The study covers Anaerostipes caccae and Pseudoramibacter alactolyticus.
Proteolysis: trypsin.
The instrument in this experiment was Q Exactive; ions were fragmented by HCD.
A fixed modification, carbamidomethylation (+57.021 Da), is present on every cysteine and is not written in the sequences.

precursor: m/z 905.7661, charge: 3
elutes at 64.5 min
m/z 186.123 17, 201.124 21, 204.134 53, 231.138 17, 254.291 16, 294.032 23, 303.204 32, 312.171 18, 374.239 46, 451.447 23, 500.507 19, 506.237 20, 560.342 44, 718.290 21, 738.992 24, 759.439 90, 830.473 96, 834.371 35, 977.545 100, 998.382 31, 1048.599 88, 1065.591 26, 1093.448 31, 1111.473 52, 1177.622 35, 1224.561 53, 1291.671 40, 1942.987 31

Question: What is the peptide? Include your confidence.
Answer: TGM(ox)SIDDFDLIEANEAFAAQSVAVGK 99%

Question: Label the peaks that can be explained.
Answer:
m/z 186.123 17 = y2-H2O, 201.124 21 = internal SI, 204.134 53 = y2, 231.138 17 = n/a, 254.291 16 = n/a, 294.032 23 = n/a, 303.204 32 = y3, 312.171 18 = n/a, 374.239 46 = y4, 451.447 23 = n/a, 500.507 19 = n/a, 506.237 20 = b5, 560.342 44 = y6, 718.290 21 = n/a, 738.992 24 = n/a, 759.439 90 = y8, 830.473 96 = y9, 834.371 35 = n/a, 977.545 100 = y10, 998.382 31 = b9, 1048.599 88 = y11, 1065.591 26 = n/a, 1093.448 31 = b10-H2O, 1111.473 52 = b10, 1177.622 35 = y12, 1224.561 53 = b11, 1291.671 40 = y13, 1942.987 31 = n/a

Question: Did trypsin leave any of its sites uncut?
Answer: No.

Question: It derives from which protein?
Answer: Acetyl-CoA acetyltransferase (ANACAC_00256, B0M9N4, Anaerostipes caccae), residues 304 to 329.

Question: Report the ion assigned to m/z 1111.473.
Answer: The peak at m/z 1111.473 comes from b10, that is, the first 10 residues (TGMSIDDFDL), charge 1+.

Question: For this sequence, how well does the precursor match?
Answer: theoretical_mz=905.7655; error=+0.7 ppm.